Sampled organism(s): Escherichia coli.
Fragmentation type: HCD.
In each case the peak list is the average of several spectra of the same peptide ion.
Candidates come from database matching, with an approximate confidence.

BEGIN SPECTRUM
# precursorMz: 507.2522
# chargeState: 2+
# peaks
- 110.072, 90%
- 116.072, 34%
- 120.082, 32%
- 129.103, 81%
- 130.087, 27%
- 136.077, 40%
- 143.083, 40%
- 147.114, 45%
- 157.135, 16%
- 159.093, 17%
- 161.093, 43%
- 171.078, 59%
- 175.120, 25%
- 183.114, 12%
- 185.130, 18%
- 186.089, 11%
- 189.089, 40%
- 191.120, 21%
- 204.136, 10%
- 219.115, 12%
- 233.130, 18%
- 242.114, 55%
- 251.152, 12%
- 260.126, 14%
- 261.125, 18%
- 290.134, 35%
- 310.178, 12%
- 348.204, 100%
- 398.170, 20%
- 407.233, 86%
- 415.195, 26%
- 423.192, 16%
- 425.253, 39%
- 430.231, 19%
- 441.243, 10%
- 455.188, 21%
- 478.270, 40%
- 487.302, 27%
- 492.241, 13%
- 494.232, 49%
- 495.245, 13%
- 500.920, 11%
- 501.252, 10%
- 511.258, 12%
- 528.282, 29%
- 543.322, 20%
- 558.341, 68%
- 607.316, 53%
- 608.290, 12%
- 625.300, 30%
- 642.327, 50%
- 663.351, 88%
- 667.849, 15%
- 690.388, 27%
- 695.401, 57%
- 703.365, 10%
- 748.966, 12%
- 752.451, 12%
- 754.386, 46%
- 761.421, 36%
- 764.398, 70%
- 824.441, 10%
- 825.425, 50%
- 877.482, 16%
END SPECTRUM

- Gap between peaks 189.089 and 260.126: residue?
  A residue mass of 71.037, that of alanine (A), matches the observed gap of 71.037.

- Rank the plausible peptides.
  STAFLAM[Oxidation]EK
Reliability: firm
Alternative assignments: none

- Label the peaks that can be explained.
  {"147.114": "y1 +K", "423.192": "y3 +M[Oxidation]E", "494.232": "y4 +A", "607.316": "y5 +L", "754.386": "y6 +F", "825.425": "y7 +A", "189.089": "b2 +ST", "260.126": "b3 +A", "129.103": "y1-H2O", "130.087": "y1-NH3", "430.231": "y4-CH4SO", "543.322": "y5-CH4SO", "690.388": "y6-CH4SO", "761.421": "y7-CH4SO", "171.078": "b2-H2O", "242.114": "b3-H2O", "161.093": "a2", "120.082": "immonium F"}

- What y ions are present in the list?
  y1, y3, y4, y5, y6 and y7.